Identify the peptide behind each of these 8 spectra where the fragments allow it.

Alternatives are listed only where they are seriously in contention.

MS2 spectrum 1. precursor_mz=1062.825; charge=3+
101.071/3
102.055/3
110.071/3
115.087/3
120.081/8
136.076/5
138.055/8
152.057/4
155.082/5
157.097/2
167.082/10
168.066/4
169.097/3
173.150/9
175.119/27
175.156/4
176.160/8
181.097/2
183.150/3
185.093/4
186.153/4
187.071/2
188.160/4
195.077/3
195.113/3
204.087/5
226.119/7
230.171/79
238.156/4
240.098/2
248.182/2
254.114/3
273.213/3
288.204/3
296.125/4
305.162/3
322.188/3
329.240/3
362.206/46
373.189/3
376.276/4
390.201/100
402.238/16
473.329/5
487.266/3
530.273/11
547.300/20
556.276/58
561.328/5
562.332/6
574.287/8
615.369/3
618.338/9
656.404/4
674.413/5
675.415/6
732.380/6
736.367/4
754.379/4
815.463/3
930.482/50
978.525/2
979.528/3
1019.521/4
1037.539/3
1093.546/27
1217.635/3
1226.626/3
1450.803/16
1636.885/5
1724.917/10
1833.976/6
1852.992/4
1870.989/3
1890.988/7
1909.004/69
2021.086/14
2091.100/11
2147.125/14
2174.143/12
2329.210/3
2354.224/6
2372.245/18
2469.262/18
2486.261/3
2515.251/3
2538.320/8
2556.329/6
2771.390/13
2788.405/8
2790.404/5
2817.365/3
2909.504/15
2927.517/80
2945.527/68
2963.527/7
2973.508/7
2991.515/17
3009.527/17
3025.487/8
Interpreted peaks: y1 at 175.119 | y2 at 322.188 | y5 at 547.300 | y6 at 618.338 | y7 at 732.380 | y9 at 930.482 | y10 at 1093.546 | y11 at 1450.803 | y12 at 1636.885 | y16 at 2021.086 | b1 at 390.201 | b3 at 574.287 | y2-NH3 at 305.162 | y5-NH3 at 530.273 | y15-NH3 at 1890.988 | b3-H2O at 556.276 | b5-H3PO4 at 754.379 | a1 at 362.206 | int(APG) at 226.119 | int(PGAF) at 373.189 | int(PSSWK[TMT6plex]) at 815.463 | int(PSSWK[TMT6plex]Y) at 978.525 | immonium F at 120.081 | immonium Y at 136.076 | intact tag at 230.171
Proposed peptide: [TMT6plex]-C[Carbamidomethyl]PSPT[Phospho]M[Oxidation]S[Phospho]LPSSWK[TMT6plex]YPTNAPGAFR [uncertain, 55%]; alternatively [TMT6plex]-C[Carbamidomethyl]PS[Phospho]PTM[Oxidation]S[Phospho]LPSSWK[TMT6plex]YPTNAPGAFR [outside chance, 30%]; alternatively other [outside chance, 15%]
Protein: Synaptopodin (SYNPO, Q8N3V7)
Protein's organism: Homo sapiens

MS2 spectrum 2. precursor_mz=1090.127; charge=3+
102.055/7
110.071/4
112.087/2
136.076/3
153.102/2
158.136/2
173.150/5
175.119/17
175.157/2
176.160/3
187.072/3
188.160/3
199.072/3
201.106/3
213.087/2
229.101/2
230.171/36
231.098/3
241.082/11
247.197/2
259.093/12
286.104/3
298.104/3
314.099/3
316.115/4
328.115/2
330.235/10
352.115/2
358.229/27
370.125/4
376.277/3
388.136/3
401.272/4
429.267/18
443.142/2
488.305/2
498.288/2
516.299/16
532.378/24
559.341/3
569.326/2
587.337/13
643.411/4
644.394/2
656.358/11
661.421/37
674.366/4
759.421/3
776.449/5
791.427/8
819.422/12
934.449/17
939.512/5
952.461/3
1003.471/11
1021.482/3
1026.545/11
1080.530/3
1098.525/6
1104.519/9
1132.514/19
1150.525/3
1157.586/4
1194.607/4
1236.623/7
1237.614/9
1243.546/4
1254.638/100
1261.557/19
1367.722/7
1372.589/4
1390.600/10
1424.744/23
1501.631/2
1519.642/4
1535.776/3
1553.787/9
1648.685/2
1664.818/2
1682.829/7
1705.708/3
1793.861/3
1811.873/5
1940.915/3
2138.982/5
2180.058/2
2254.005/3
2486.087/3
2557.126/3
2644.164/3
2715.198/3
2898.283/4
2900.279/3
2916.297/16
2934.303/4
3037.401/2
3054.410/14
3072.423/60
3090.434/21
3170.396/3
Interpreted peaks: y1 at 175.119 | y2 at 532.378 | y3 at 661.421 | y4 at 776.449 | y5 at 939.512 | y6 at 1026.545 | y7 at 1157.586 | y8 at 1254.638 | y9 at 1367.722 | y10 at 1424.744 | y11 at 1553.787 | y12 at 1682.829 | y13 at 1811.873 | y14 at 1940.915 | b1 at 358.229 | b2 at 429.267 | b3 at 516.299 | b4 at 587.337 | y3-H2O at 643.411 | y3-NH3 at 644.394 | y4-NH3 at 759.421 | y8-H2O at 1236.623 | y8-NH3 at 1237.614 | y11-H2O at 1535.776 | y12-H2O at 1664.818 | y13-H2O at 1793.861 | y16-H3PO4 at 2138.982 | y17-H3PO4 at 2254.005 | b3-H2O at 498.288 | b4-H2O at 569.326 | b5-H3PO4 at 656.358 | b6-H3PO4 at 819.422 | b7-H3PO4 at 934.449 | a1 at 330.235 | a2 at 401.272 | a3 at 488.305 | a4 at 559.341 | int(EG) at 187.072 | int(PM-CO) at 201.106 | int(PM) at 229.101 | int(EE-CO) at 231.098 | int(EE-H2O) at 241.082 | int(EE) at 259.093 | int(EEG-H2O) at 298.104 | int(EEG) at 316.115 | int(EEE-H2O) at 370.125 | int(EEE) at 388.136 | immonium E at 102.055 | immonium R-NH3 at 112.087 | immonium Y at 136.076 | intact tag at 230.171
Proposed peptide: [TMT6plex]-QASAS[Phospho]YDS[Phospho]EEEEEGLPMSYDEK[TMT6plex]R [secure, 99%]
Bond coverage: 18 of 22
Protein: Bromodomain-containing protein 3 (BRD3, Q15059)
Protein's organism: Homo sapiens

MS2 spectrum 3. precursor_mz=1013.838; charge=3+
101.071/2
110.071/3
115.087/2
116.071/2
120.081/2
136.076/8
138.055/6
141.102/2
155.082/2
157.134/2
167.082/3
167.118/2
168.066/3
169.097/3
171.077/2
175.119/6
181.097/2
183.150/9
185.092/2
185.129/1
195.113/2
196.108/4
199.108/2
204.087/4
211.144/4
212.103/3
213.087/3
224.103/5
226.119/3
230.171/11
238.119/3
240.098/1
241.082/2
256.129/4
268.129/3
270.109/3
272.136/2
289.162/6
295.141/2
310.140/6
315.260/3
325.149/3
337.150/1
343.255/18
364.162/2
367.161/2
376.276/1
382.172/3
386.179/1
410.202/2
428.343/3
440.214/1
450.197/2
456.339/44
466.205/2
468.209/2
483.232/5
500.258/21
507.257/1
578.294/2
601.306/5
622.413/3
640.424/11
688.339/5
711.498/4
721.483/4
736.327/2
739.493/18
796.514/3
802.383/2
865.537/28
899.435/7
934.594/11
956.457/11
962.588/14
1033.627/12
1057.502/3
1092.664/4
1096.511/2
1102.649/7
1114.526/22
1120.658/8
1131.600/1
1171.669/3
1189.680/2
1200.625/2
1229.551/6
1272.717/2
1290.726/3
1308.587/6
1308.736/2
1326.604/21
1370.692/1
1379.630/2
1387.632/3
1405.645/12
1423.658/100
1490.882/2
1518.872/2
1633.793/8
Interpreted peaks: y1 at 175.119 | y2 at 289.162 | y4 at 500.258 | y5 at 601.306 | y6 at 688.339 | y7 at 802.383 | y8 at 899.435 | y9 at 956.457 | y10 at 1057.502 | y11 at 1114.526 | y12 at 1229.551 | y13 at 1326.604 | y14 at 1423.658 | y16 at 1633.793 | b1 at 343.255 | b2 at 456.339 | b4 at 640.424 | b5 at 739.493 | b6 at 796.514 | b9 at 1131.600 | y2-NH3 at 272.136 | y3-NH3 at 386.179 | y4-NH3 at 483.232 | y11-H2O at 1096.511 | y13-H2O at 1308.587 | y14-H2O at 1405.645 | b4-H2O at 622.413 | b5-H2O at 721.483 | b7-H3PO4 at 865.537 | b8-H3PO4 at 962.588 | b9-H3PO4 at 1033.627 | b10-H3PO4 at 1120.658 | b10-H2O at 1200.625 | b12-H3PO4 at 1308.736 | b14-H3PO4 at 1518.872 | a1 at 315.260 | a2 at 428.343 | a5 at 711.498 | int(PA-CO) at 141.102 | int(GP) at 155.082 | int(PS-H2O) at 167.082 | int(PP-CO) at 167.118 | int(PA) at 169.097 | int(TP-H2O) at 181.097 | int(IP-CO) at 183.150 | int(PS) at 185.092 | int(PP) at 195.113 | int(TP) at 199.108 | int(IP) at 211.144 | int(PN) at 212.103 | int(PD) at 213.087 | int(PAS-H2O) at 238.119 | int(PAS) at 256.129 | int(PDG) at 270.109 | int(PPD) at 310.140 | int(PPDG) at 367.161 | int(PPDGT) at 468.209 | intact tag at 230.171
Proposed peptide: [TMT6plex]-LIPSVGS[Phospho]PASSTPLPPDGTGPNSTPNNR [secure, 99%]
Bond coverage: 20 of 27
Protein: B-cell CLL/lymphoma 9 protein (BCL9, O00512)
Protein's organism: Homo sapiens

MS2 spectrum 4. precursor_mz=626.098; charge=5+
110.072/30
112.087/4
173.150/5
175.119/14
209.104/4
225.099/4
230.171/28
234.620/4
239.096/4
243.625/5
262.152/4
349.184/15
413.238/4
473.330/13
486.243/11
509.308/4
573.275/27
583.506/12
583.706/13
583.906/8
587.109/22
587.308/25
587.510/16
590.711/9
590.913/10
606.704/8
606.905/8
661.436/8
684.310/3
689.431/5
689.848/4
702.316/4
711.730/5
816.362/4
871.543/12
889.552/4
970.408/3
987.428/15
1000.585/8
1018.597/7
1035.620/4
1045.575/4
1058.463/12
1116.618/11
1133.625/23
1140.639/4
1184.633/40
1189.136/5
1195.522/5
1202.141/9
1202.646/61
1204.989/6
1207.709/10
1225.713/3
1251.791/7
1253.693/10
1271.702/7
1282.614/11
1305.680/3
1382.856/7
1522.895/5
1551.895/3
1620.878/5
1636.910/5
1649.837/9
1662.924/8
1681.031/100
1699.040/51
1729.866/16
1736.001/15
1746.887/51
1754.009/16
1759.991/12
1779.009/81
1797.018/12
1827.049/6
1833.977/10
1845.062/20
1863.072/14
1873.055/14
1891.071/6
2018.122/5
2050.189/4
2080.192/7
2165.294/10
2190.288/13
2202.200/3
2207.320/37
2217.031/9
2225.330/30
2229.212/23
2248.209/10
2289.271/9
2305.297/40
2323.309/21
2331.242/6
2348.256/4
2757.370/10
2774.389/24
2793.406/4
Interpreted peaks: y1 at 175.119 | y2 at 262.152 | y3 at 349.184 | y4 at 486.243 | y4++ at 243.625 | y5 at 573.275 | y6 at 702.316 | y7 at 816.362 | y9 at 987.428 | y10 at 1058.463 | y11 at 1195.522 | y13 at 1649.837 | y14 at 1746.887 | b3++ at 413.238 | y4-H2O++ at 234.620 | y6-H2O at 684.310 | y9-NH3 at 970.408 | y14-NH3 at 1729.866 | b5-H3PO4 at 871.543 | b6-H3PO4 at 1000.585 | b8-H3PO4 at 1282.614 | b11-H3PO4 at 1833.977 | int(PPK[TMT6plex]H) at 689.431 | immonium H at 110.072 | immonium R-NH3 at 112.087 | intact tag at 230.171
Proposed peptide: [TMT6plex]-GT[Phospho]K[TMT6plex]GSEDS[Phospho]PPK[TMT6plex]HAGNNESHSSR [uncertain, 55%]; alternatively [TMT6plex]-GTK[TMT6plex]GS[Phospho]EDS[Phospho]PPK[TMT6plex]HAGNNESHSSR [uncertain, 45%]
Protein: Phosphatidylserine synthase 1 (PTDSS1, P48651)
Protein's organism: Homo sapiens

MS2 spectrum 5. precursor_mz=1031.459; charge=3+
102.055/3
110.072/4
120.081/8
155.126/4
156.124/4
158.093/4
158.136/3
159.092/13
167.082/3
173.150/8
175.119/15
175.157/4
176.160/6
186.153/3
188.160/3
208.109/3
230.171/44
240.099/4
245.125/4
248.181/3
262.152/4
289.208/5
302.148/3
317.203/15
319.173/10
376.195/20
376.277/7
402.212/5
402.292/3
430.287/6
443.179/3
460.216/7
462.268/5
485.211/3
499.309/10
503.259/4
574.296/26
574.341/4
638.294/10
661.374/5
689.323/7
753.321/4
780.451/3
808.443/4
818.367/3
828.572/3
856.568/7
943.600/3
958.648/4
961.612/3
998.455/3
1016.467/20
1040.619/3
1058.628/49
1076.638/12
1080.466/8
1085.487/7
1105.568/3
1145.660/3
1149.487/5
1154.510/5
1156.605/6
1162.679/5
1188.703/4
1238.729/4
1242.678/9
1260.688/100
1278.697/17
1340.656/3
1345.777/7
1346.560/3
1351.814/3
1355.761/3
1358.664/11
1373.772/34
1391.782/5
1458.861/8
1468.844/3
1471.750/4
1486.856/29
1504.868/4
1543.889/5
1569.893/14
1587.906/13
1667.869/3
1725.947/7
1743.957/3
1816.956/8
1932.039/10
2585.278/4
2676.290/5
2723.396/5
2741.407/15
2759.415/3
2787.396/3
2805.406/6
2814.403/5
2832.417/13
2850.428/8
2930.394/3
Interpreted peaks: y1 at 175.119 | y2 at 262.152 | y3 at 319.173 | y6 at 638.294 | y7 at 753.321 | y10 at 1080.466 | b1 at 317.203 | b2 at 430.287 | b6 at 1156.605 | b8 at 1358.664 | b9 at 1471.750 | y1-NH3 at 158.093 | y2-NH3 at 245.125 | y3-NH3 at 302.148 | y4-CH4SO at 402.212 | y5-CH4SO at 503.259 | y6-CH4SO at 574.296 | y7-CH4SO at 689.323 | y8-CH4SO at 818.367 | y10-CH4SO at 1016.467 | y11-H3PO4 at 1149.487 | b3-H3PO4 at 499.309 | b4-H3PO4 at 856.568 | b5-H3PO4 at 943.600 | b6-H3PO4 at 1058.628 | b7-H3PO4 at 1145.660 | b8-H3PO4 at 1260.688 | b8-H2O at 1340.656 | b9-H3PO4 at 1373.772 | b10-H3PO4 at 1486.856 | b11-H3PO4 at 1587.906 | b11-H2O at 1667.869 | b13-NH3++ at 998.455 | a1 at 289.208 | a2 at 402.292 | int(PTED) at 443.179 | immonium E at 102.055 | intact tag at 230.171
Proposed peptide: [TMT6plex]-SLS[Phospho]K[TMT6plex]SDSDLLTC[Carbamidomethyl]S[Phospho]PTEDATM[Oxidation]GSR [uncertain, 55%]; alternatively [TMT6plex]-SLSK[TMT6plex]SDS[Phospho]DLLTC[Carbamidomethyl]S[Phospho]PTEDATM[Oxidation]GSR [outside chance, 25%]; alternatively [TMT6plex]-SLSK[TMT6plex]SDSDLLT[Phospho]C[Carbamidomethyl]S[Phospho]PTEDATM[Oxidation]GSR [outside chance, 15%]; alternatively [TMT6plex]-SLSK[TMT6plex]S[Phospho]DSDLLTC[Carbamidomethyl]S[Phospho]PTEDATM[Oxidation]GSR [outside chance, 5%]
Protein: Ankyrin repeat and SAM domain-containing protein 1A (ANKS1A, Q92625)
Protein's organism: Homo sapiens

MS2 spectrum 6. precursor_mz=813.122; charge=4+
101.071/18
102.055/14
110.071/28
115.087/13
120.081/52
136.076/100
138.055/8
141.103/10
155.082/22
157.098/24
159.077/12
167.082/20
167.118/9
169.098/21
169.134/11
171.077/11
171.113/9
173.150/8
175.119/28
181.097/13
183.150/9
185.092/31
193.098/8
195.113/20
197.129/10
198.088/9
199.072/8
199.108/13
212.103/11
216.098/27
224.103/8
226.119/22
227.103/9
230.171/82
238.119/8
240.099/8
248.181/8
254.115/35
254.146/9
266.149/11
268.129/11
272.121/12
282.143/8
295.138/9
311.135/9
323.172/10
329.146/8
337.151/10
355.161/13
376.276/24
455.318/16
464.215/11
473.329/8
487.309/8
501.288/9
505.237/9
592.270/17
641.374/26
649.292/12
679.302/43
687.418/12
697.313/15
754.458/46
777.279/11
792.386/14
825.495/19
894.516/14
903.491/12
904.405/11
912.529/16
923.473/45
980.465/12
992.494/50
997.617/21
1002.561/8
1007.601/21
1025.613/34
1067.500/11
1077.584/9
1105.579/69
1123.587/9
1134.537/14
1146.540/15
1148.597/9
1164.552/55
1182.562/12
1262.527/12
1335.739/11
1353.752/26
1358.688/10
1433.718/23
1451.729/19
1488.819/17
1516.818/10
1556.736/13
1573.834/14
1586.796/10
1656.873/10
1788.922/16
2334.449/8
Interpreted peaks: y1 at 175.119 | y7 at 777.279 | y12 at 1262.527 | b5 at 923.473 | b7 at 1123.587 | b11 at 1451.729 | y5-H3PO4 at 505.237 | y6-H3PO4 at 592.270 | y7-H3PO4 at 679.302 | y8-H3PO4 at 792.386 | y10-H3PO4 at 980.465 | y11-H3PO4 at 1067.500 | y12-H3PO4 at 1164.552 | b3-H3PO4 at 641.374 | b4-H3PO4 at 754.458 | b5-H3PO4 at 825.495 | b6-H3PO4 at 912.529 | b6-H2O at 992.494 | b7-H3PO4 at 1025.613 | b7-H2O at 1105.579 | b11-H3PO4 at 1353.752 | b11-H2O at 1433.718 | b12-H3PO4 at 1516.818 | b13-H3PO4 at 1573.834 | b15-H3PO4 at 1788.922 | int(PS-CO) at 157.098 | int(AS) at 159.077 | int(PS-H2O) at 167.082 | int(TP-CO) at 171.113 | int(TP-H2O) at 181.097 | int(PS) at 185.092 | int(TN-H2O) at 198.088 | int(TP) at 199.108 | int(TN) at 216.098 | int(PSSG) at 329.146 | immonium Y at 136.076 | intact tag at 230.171
Proposed peptide: [TMT6plex]-RWS[Phospho]LASLPSSGYGTNTPSSTLSSS[Phospho]SSSR [outside chance, 25%]; alternatively [TMT6plex]-RWS[Phospho]LASLPSSGYGTNTPSSTLSSSS[Phospho]SSR [outside chance, 25%]; alternatively [TMT6plex]-RWS[Phospho]LASLPSSGYGTNTPSSTLSSSSSS[Phospho]R [outside chance, 25%]; alternatively [TMT6plex]-RWS[Phospho]LASLPSSGYGTNTPSSTLSSSSS[Phospho]SR [outside chance, 15%]
Protein: Microtubule-associated serine/threonine-protein kinase 3 (MAST3, O60307)
Protein's organism: Homo sapiens

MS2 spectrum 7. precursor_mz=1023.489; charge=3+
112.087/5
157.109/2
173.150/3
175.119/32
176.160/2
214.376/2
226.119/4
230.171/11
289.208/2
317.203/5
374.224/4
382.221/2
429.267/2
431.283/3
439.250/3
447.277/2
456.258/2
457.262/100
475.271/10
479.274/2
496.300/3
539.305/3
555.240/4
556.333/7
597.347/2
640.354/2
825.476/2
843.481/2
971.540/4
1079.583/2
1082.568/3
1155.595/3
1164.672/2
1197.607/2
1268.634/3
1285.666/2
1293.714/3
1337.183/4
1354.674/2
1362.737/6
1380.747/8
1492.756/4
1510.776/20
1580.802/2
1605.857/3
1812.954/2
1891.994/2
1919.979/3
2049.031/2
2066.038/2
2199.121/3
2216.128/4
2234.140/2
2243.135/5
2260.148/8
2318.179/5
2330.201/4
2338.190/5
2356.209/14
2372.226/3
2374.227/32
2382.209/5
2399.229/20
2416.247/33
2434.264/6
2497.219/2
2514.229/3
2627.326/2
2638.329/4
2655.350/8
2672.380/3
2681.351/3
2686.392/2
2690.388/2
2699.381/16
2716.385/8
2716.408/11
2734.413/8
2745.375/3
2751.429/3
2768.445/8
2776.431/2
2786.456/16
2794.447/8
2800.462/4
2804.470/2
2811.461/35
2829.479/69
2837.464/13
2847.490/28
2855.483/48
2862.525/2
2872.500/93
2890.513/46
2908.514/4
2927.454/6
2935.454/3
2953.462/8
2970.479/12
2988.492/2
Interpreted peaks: y1 at 175.119 | y4 at 556.333 | y7 at 843.481 | y8 at 971.540 | y11 at 1285.666 | y13 at 1510.776 | y22 at 2514.229 | b1 at 317.203 | b2 at 374.224 | b3 at 555.240 | y1-H2O at 157.109 | y4-NH3 at 539.305 | y5-NH3 at 640.354 | y7-H2O at 825.476 | y9-H2O at 1082.568 | y10-NH3 at 1197.607 | y11-NH3 at 1268.634 | y13-H2O at 1492.756 | y19-H3PO4 at 2066.038 | y22-H3PO4 at 2416.247 | y22-NH3 at 2497.219 | b3-H3PO4 at 457.262 | b9-H3PO4 at 1079.583 | b11-H3PO4 at 1293.714 | a1 at 289.208 | int(PRQ) at 382.221 | int(PPRQ) at 479.274 | immonium R-NH3 at 112.087 | intact tag at 230.171
Proposed peptide: [TMT6plex]-SGT[Phospho]PPRQGSITS[Phospho]PQANEQSVTPQRR [probable, 95%]
Bond coverage: 9 of 24
Protein: Serine/arginine repetitive matrix protein 2 (SRRM2, Q9UQ35)
Protein's organism: Homo sapiens

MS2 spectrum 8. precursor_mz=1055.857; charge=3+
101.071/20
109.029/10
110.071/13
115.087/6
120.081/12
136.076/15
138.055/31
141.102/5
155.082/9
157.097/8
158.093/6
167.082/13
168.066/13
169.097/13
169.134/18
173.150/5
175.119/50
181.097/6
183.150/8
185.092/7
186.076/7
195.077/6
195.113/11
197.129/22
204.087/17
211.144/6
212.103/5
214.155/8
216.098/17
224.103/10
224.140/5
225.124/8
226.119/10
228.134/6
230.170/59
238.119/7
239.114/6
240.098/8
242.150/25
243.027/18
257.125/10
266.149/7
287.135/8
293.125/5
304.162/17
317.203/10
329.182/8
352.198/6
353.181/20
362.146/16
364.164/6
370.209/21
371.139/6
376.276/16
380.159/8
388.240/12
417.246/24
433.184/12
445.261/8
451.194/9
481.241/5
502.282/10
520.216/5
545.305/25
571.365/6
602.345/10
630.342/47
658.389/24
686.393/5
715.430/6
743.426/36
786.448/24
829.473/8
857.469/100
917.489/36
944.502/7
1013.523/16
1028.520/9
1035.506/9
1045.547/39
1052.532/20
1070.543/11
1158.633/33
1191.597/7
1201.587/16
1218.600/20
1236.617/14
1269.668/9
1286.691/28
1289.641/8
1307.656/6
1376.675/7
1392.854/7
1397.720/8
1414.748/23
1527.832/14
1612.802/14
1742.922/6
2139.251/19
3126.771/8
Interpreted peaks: y1 at 175.119 | y2 at 304.162 | y3 at 417.246 | y4 at 545.305 | y5 at 658.389 | y6 at 786.448 | y7 at 917.489 | y8 at 1045.547 | y9 at 1158.633 | y10 at 1286.691 | y11 at 1414.748 | y12 at 1527.832 | y14 at 1742.922 | b1 at 317.203 | b2 at 388.240 | b3 at 445.261 | b4 at 502.282 | b5 at 630.342 | b6 at 743.426 | b7 at 857.469 | b8 at 944.502 | y1-NH3 at 158.093 | y2-NH3 at 287.135 | y8-NH3 at 1028.520 | y10-NH3 at 1269.668 | y11-NH3 at 1397.720 | b9-H3PO4 at 1013.523 | b10-H3PO4 at 1070.543 | a5 at 602.345 | a6 at 715.430 | a7 at 829.473 | int(GP) at 155.082 | int(PS-CO) at 157.097 | int(PS-H2O) at 167.082 | int(PS) at 185.092 | int(QL-CO) at 214.155 | int(SQ) at 216.098 | int(LN) at 228.134 | int(QL) at 242.150 | int(QQ) at 257.125 | int(SQL) at 329.182 | int(QLQ) at 370.209 | immonium Q at 101.071 | intact tag at 230.170
Proposed peptide: [TMT6plex]-SAGGQLNSS[Phospho]GPSASQLQQLQMQLQLER [favoured, 75%]; alternatively [TMT6plex]-SAGGQLNSSGPS[Phospho]ASQLQQLQMQLQLER [outside chance, 15%]
Protein: E3 ubiquitin-protein ligase KCMF1 (KCMF1, Q9P0J7)
Protein's organism: Homo sapiens

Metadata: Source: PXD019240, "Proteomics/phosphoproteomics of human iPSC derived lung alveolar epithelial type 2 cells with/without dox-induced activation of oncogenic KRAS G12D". Taxon: Homo sapiens. The enzyme used for digestion was trypsin. Instrument used: Q Exactive HF-X. Note that fragments of known charge are reported as if singly charged.